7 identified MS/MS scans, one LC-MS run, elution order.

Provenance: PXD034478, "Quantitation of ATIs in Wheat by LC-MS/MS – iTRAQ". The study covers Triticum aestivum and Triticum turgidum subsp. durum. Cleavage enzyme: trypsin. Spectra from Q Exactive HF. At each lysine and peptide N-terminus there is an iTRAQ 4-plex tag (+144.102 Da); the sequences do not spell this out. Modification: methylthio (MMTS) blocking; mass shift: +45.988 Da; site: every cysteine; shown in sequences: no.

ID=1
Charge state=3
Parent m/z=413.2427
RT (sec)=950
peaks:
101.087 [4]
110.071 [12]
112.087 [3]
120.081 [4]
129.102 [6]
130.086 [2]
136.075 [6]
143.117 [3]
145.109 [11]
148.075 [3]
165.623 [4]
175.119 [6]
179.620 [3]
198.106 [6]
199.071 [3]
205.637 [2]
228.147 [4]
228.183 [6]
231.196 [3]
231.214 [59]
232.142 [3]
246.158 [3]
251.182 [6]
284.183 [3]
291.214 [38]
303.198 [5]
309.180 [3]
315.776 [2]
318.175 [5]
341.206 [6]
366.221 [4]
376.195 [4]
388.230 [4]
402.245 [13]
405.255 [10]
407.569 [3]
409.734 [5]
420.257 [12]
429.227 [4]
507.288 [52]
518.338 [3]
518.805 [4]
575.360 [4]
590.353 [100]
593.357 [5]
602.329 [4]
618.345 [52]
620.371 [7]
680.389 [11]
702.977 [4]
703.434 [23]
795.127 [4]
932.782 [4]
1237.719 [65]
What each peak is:
m/z 291.214: y_1 +K
m/z 420.257: y_2 +E
m/z 507.288: y_3 +S
m/z 620.371: y_4 +L
m/z 179.620: b_2^2 +RG
m/z 228.147: b_3^2 +P
m/z 618.345: b_4 +Y
m/z 366.221: b_5^2 +L
m/z 409.734: b_6^2 +S
m/z 402.245: y_2-18
m/z 341.206: b_2-17
m/z 590.353: a_4
m/z 407.569: precursor-17^3
m/z 1237.719: precursor
m/z 112.087: imm. R-17
m/z 136.075: imm. Y
m/z 145.109: tag ion
Top candidate: RGPYLSEK
Confidence: 99%
Other possibilities: none in contention
Formula: C50[13C]6H92N14[15N]2O15; Intensity explained: 62%; Bond coverage: 6 of 7; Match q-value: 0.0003; Stretches of unproven order: R1-G2

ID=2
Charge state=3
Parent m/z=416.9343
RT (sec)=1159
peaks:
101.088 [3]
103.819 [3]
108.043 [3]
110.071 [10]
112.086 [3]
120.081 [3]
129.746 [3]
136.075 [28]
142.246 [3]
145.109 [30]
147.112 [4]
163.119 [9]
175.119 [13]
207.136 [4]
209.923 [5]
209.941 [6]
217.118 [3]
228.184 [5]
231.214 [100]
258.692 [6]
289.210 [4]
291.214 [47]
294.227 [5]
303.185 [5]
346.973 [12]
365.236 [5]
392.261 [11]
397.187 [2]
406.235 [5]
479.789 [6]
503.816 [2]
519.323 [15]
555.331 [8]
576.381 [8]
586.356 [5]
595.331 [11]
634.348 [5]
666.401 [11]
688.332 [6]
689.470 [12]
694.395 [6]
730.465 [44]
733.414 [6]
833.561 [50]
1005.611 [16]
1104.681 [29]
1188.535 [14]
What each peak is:
m/z 291.214: y_1 +K
m/z 406.235: y_2 +D
m/z 519.323: y_3 +L
m/z 634.348: y_4 +D
m/z 733.414: y_5 +V
m/z 1005.611: y_6 +K
m/z 258.692: b_2^2 +VK
m/z 730.465: b_4 +VD
m/z 479.789: b_6^2 +LD
m/z 145.109: tag ion
Top candidate: VKVDLDK
Confidence: 99%
Other possibilities: none in contention
Formula: C48[13C]9H101N12[15N]3O15; Intensity explained: 30%; Bond coverage: 6 of 6; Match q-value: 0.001; Stretches of unproven order: none

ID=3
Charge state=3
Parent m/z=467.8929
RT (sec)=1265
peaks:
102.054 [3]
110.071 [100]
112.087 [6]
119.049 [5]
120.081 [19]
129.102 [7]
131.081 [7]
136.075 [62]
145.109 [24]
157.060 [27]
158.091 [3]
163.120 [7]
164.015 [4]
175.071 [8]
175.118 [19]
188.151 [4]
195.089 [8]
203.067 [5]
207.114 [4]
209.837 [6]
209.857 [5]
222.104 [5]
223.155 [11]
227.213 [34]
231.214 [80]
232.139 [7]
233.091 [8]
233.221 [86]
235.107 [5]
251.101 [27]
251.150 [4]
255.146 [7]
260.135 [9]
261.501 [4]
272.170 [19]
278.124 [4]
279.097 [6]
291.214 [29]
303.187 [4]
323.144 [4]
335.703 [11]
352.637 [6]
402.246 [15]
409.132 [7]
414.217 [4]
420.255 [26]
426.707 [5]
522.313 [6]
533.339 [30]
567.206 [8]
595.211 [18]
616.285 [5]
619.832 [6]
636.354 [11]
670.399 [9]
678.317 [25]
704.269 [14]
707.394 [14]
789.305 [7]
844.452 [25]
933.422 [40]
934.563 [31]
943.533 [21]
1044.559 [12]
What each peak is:
m/z 291.214: y_1 +K
m/z 420.255: y_2 +E
m/z 533.339: y_3 +I
m/z 670.399: y_4 +H
m/z 335.703: y_4^2
m/z 260.135: b_1 +D
m/z 409.132: b_2 +C
m/z 595.211: b_3 +W
m/z 402.246: y_2-18
m/z 232.139: a_1
m/z 102.054: imm. E
m/z 110.071: imm. H
m/z 145.109: tag ion
Top candidate: DCWHHIEK
Confidence: 99%
Other possibilities: none in contention
Formula: C56[13C]6H92N16[15N]2O15S2; Intensity explained: 28%; Bond coverage: 7 of 7; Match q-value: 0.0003; Stretches of unproven order: none

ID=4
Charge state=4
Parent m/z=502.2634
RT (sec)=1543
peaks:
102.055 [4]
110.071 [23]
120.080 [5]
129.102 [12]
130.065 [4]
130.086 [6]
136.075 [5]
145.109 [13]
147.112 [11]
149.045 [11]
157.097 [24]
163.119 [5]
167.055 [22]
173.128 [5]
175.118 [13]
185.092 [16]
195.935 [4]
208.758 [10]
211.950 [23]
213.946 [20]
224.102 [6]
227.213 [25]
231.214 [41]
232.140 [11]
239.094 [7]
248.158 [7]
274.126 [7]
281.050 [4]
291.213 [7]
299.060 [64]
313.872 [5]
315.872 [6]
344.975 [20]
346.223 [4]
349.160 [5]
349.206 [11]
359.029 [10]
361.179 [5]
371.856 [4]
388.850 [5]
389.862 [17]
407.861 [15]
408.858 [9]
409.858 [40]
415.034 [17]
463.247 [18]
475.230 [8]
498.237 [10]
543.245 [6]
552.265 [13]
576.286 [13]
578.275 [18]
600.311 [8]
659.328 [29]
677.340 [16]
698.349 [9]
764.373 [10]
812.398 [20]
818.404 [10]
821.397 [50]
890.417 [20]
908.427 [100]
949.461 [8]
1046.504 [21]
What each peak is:
m/z 175.118: y_1 +R
m/z 361.179: y_3 +EG
m/z 498.237: y_4 +H
m/z 698.349: y_6 +TV
m/z 812.398: y_7 +N
m/z 949.461: y_8 +H
m/z 475.230: y_8^2
m/z 1046.504: y_9 +P
m/z 552.265: y_10^2 +G
m/z 232.140: b_1 +S
m/z 576.286: b_4 +WTG
m/z 677.340: b_5 +T
m/z 659.328: b_5-18
m/z 349.160: int(PHN)
m/z 102.055: imm. E
m/z 110.071: imm. H
m/z 145.109: tag ion
Top candidate: SWTGTIIGPHNTVHEGR
Confidence: 99%
Other possibilities: none in contention
Formula: C85[13C]3H136N27[15N]O26; Intensity explained: 23%; Bond coverage: 11 of 16; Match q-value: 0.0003; Stretches of unproven order: W2-G4, T12-V13, E15-G16

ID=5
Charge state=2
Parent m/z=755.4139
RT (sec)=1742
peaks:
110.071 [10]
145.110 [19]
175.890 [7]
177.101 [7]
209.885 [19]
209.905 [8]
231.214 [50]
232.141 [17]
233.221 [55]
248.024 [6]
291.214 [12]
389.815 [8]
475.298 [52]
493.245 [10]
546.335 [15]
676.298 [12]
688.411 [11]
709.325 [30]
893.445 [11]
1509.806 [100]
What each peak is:
m/z 291.214: y_1 +K
m/z 475.298: y_3 +PS
m/z 546.335: y_4 +A
m/z 688.411: y_6 +AA
m/z 232.141: b_1 +S
m/z 709.325: b_5
m/z 893.445: b_7 +LA
m/z 1509.806: precursor
m/z 145.110: tag ion
Top candidate: SFNTDLAAAPSK
Confidence: 99%
Other possibilities: none in contention
Formula: C61[13C]6H108N16[15N]2O21; Intensity explained: 58%; Bond coverage: 7 of 11; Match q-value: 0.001; Stretches of unproven order: F2-D5, P10-S11

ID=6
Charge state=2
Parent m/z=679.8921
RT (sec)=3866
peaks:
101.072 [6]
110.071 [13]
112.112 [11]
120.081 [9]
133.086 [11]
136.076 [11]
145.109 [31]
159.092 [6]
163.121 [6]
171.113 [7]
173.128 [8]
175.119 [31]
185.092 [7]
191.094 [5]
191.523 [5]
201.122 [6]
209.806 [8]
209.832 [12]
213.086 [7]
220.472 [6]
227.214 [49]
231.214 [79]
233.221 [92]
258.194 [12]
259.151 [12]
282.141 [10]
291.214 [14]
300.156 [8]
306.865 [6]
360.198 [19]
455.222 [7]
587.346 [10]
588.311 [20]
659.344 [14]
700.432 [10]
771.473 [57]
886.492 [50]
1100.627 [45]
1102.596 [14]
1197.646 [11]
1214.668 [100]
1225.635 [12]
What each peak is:
m/z 175.119: y_1 +R
m/z 587.346: y_5
m/z 700.432: y_6 +L
m/z 771.473: y_7 +A
m/z 886.492: y_8 +D
m/z 1100.627: y_10 +TI
m/z 259.151: b_1 +N
m/z 360.198: b_2 +T
m/z 588.311: b_4 +ID
m/z 659.344: b_5 +A
m/z 300.156: int(IDA)
m/z 145.109: tag ion
Top candidate: NTIDALGELLR
Confidence: 99%
Other possibilities: none in contention
Formula: C56[13C]3H103N16[15N]O19; Intensity explained: 36%; Bond coverage: 7 of 10; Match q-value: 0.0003; Stretches of unproven order: G7-L10

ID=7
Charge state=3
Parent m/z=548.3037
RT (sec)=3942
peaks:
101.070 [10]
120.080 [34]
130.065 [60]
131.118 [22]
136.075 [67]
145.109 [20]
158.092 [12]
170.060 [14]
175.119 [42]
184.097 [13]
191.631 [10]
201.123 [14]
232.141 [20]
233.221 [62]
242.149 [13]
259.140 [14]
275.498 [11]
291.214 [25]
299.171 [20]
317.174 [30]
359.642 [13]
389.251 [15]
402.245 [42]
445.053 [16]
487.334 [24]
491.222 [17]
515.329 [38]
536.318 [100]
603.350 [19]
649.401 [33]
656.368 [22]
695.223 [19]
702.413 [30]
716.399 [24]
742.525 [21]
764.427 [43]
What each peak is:
m/z 175.119: y_1 +R
m/z 389.251: y_3 +LT
m/z 536.318: y_4 +F
m/z 649.401: y_5 +I
m/z 764.427: y_6 +D
m/z 232.141: b_1 +S
m/z 402.245: b_3 +IG
m/z 515.329: b_4 +I
m/z 716.399: b_6 +SN
m/z 158.092: y_1-17
m/z 259.140: y_2-17
m/z 487.334: a_4
m/z 201.123: int(IS)
m/z 120.080: imm. F
m/z 136.075: imm. Y
m/z 145.109: tag ion
Top candidate: SIGISNYDIFLTR
Confidence: 99%
Other possibilities: none in contention
Formula: C72[13C]3H119N18[15N]O22; Intensity explained: 55%; Bond coverage: 9 of 12; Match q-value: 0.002; Stretches of unproven order: I2-G3, S5-N6, L11-T12